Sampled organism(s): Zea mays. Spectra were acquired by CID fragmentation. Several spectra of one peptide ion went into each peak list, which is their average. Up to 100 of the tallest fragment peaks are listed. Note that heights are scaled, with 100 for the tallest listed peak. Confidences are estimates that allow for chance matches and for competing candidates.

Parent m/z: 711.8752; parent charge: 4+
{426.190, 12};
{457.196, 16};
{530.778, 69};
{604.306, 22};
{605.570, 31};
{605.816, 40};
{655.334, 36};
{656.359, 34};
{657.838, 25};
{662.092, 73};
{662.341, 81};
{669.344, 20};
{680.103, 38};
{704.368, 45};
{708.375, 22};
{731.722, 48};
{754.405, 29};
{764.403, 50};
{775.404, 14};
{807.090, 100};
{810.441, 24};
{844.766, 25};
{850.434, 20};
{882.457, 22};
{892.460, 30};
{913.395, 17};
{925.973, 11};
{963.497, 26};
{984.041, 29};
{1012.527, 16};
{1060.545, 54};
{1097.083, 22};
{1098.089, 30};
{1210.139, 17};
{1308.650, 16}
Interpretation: GAAPEPEPEPHLLVVTFPAQGHINPAR, 90%
PTMs: none
Calculated monoisotopic mass: 2843.4719 Da
Matched intensity: 66%
Cleavages seen: 12 of 26
Annotated peaks: 426.190 = b5 | 530.778 = y10^2+ | 604.306 = y11^2+ | 656.359 = y18^3+ | 662.092 = y24^4+ | 662.341 = y24^4+ iso1 | 704.368 = y13^2+ | 731.722 = y20^3+ | 764.403 = y7 | 807.090 = y22^3+ | 810.441 = y15^2+ | 882.457 = y24^3+ | 892.460 = y8 | 963.497 = y9 | 984.041 = y18^2+ | 1060.545 = y10 | 1097.083 = y20^2+ | 1210.139 = y22^2+ | 1308.650 = y12